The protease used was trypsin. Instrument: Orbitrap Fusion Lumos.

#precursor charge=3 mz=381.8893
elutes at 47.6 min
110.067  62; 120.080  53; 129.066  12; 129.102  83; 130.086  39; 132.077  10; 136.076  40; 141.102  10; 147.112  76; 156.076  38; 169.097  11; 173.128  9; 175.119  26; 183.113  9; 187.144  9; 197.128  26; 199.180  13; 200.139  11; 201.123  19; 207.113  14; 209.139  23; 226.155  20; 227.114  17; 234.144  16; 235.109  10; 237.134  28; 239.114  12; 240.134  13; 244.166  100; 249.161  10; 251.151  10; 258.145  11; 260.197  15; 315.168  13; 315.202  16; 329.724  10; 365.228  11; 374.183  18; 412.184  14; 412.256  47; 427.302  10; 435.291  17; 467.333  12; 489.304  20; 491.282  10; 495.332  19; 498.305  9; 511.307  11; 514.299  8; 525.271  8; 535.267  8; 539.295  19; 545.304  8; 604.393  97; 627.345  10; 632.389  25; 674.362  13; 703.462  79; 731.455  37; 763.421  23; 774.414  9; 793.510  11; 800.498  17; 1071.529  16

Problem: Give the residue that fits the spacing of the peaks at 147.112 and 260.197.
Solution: The separation is 113.085, consistent with leucine or isoleucine (L/I) at residue mass 113.084.

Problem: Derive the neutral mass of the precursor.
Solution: Neutral mass: 1142.646 Da; formula: (m/z − 1.00728) × 3.

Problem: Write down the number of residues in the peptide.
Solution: Length: 9 residues.

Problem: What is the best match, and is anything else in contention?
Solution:
1) KQIFETHLK, almost certain, 99%

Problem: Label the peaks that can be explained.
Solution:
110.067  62 [?]; 120.080  53 [b2-H2O(2+)]; 129.066  12 [?]; 129.102  83 [y1-H2O]; 130.086  39 [y1-NH3]; 132.077  10 [?]; 136.076  40 [?]; 141.102  10 [?]; 147.112  76 [y1]; 156.076  38 [?]; 169.097  11 [?]; 173.128  9 [?]; 175.119  26 [?]; 183.113  9 [?]; 187.144  9 [?]; 197.128  26 [?]; 199.180  13 [?]; 200.139  11 [?]; 201.123  19 [?]; 207.113  14 [?]; 209.139  23 [?]; 226.155  20 [?]; 227.114  17 [?]; 234.144  16 [?]; 235.109  10 [?]; 237.134  28 [?]; 239.114  12 [?]; 240.134  13 [b2-NH3]; 244.166  100 [?]; 249.161  10 [?]; 251.151  10 [?]; 258.145  11 [?]; 260.197  15 [y2]; 315.168  13 [b5-NH3(2+)]; 315.202  16 [?]; 329.724  10 [?]; 365.228  11 [?]; 374.183  18 [?]; 412.184  14 [?]; 412.256  47 [?]; 427.302  10 [?]; 435.291  17 [?]; 467.333  12 [?]; 489.304  20 [?]; 491.282  10 [?]; 495.332  19 [?]; 498.305  9 [y4]; 511.307  11 [?]; 514.299  8 [?]; 525.271  8 [?]; 535.267  8 [?]; 539.295  19 [?]; 545.304  8 [?]; 604.393  97 [?]; 627.345  10 [y5]; 632.389  25 [?]; 674.362  13 [?]; 703.462  79 [?]; 731.455  37 [?]; 763.421  23 [?]; 774.414  9 [y6]; 793.510  11 [?]; 800.498  17 [?]; 1071.529  16 [?]

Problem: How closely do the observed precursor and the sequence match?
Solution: The m/z calculates to 381.8889, so the error is +1.1 ppm.